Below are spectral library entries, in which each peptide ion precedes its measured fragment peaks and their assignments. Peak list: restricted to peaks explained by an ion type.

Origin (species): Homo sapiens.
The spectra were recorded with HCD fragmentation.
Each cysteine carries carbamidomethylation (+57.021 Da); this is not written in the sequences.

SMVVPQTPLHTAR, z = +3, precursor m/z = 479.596
110.0726[10] = H immonium,169.1349[25] = VP-CO internal,171.1500[175] = VV-CO internal,175.1198[104] = y1,191.0860[608] = a2,197.1291[10] = VP internal,198.1244[88] = PQ-CO internal,199.1450[68] = VV internal,212.1044[13] = QT-H2O internal,219.0809[643] = b2,
226.1198[399] = PQ internal,230.1151[42] = QT internal,242.6366[15] = y4++,246.1571[14] = y2,300.1400[10] = b3-H2O,309.1583[15] = PQT-H2O internal,318.1501[341] = b3,327.1679[272] = PQT internal,347.2058[71] = y3,389.2235[131] = y7-H2O++,
398.2300[42] = y7++,417.2198[10] = b4,426.2381[13] = VPQT internal,453.2542[44] = y8-H2O++,453.7499[76] = y8-NH3++,462.2603[42] = y8++,484.2644[127] = y4,501.7805[227] = y9-H2O++,510.7860[1000] = y9++,551.3148[11] = y10-H2O++,
560.3213[99] = y10++,597.3544[49] = y5,677.3813[14] = y6-NH3,694.4036[777] = y6,777.4469[26] = y7-H2O,795.4517[540] = y7,905.5050[13] = y8-H2O,923.5106[154] = y8,1020.5649[210] = y9
Reliability: 99%

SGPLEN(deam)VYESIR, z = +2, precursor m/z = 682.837
127.0867[25] = GP-CO internal,136.0757[43] = Y immonium,145.0602[23] = b2,155.0811[43] = GP internal,158.0923[34] = y1-NH3,175.1188[207] = y1,183.1491[582] = PL-CO internal,211.1437[254] = PL internal,224.1024[38] = b3-H2O,242.1130[415] = b3,
243.1353[21] = LE internal,268.1634[26] = GPL internal,288.2031[83] = y2,293.1146[22] = YE internal,327.2019[212] = a4,337.1851[47] = b4-H2O,340.1871[170] = PLE internal,355.1967[35] = b4,358.1606[27] = LEN(deam) internal,375.2356[256] = y3,
455.2115[162] = PLEN(deam) internal,466.2279[33] = b5-H2O,504.2771[211] = y4,554.2786[30] = PLEN(deam)V internal,610.8072[36] = y10++,611.3074[50] = y10++ isotope,667.3403[595] = y5,766.4077[588] = y6,881.4346[872] = y7,992.4634[139] = y8-H2O,
1010.4784[1000] = y8,1123.5649[286] = y9
Reliability: 99%

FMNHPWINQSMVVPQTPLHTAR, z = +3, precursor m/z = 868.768
110.0721[18] = H immonium,169.1345[18] = VP-CO internal,175.1206[16] = y1,197.1298[61] = VP internal,198.1259[15] = PQ-CO internal,219.0811[20] = SM internal,226.1197[87] = PQ internal,230.1146[43] = QT internal,243.1105[41] = NQ internal,284.1405[14] = PW internal,
312.1317[36] = NQS-H2O internal,318.1501[29] = SMV internal,325.1889[19] = VPQ internal,327.1682[81] = PQT internal,330.1431[19] = NQS internal,347.2050[23] = y3,347.7054[28] = y6++,389.2230[21] = y7-H2O++,398.2305[17] = y7++,426.2386[20] = VPQT internal,
453.7477[17] = y8-NH3++,484.2655[47] = y4,501.7805[75] = y9-H2O++,510.7861[385] = y9++,560.3218[70] = y10++,639.3254[12] = PWINQ internal,684.8029[16] = b11-H2O++,694.4042[229] = y6,734.3370[38] = b12-H2O++,795.4524[124] = y7,
923.5139[59] = y8,926.4465[16] = b7,1002.5559[24] = y9-H2O,1003.5425[45] = y9-NH3,1020.5641[1000] = y9,1119.6348[121] = y10,1168.5387[14] = b9,1218.7034[52] = y11,1255.5698[13] = b10,1349.7483[17] = y12,
1436.7765[17] = y13,1485.7029[20] = b12
Reliability: 90%

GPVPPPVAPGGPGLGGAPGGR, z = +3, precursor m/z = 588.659
127.0873[67] = a2,155.0822[222] = b2,175.1200[74] = y1,193.6118[53] = y4++,195.1141[21] = PP internal,212.1040[80] = PGG internal,226.1556[49] = a3,228.1357[39] = GLG internal,236.1401[33] = b3-H2O,254.1513[60] = b3,
268.1678[28] = PVA internal,325.1884[25] = VAPG internal,351.2047[21] = b4,365.2209[39] = PPVA internal,366.1785[57] = PGGPG internal,369.1893[100] = y4-NH3,386.2163[254] = y4,391.2365[85] = PVPP internal,419.7314[93] = y10++,448.2528[38] = b5,
457.2494[37] = y5,462.2735[155] = PPPVA internal,479.2643[24] = PVAPGG internal,514.2759[245] = y6,519.2936[21] = PPVAPG internal,525.2813[124] = y13++,559.3223[127] = PPPVAP internal,560.8013[34] = y14++,571.2977[1000] = y7,644.3813[52] = b7,
684.3856[107] = y8,687.4243[51] = a8,707.3894[90] = y17++,715.4166[175] = b8,741.4050[137] = y9,755.9129[59] = y18++,756.4136[80] = y18++ isotope,838.4565[58] = y10,898.5202[28] = a11,926.5135[174] = b11,
952.4955[30] = y12,1049.5554[102] = y13,1052.5909[23] = a13,1080.5885[203] = b13
Reliability: 99%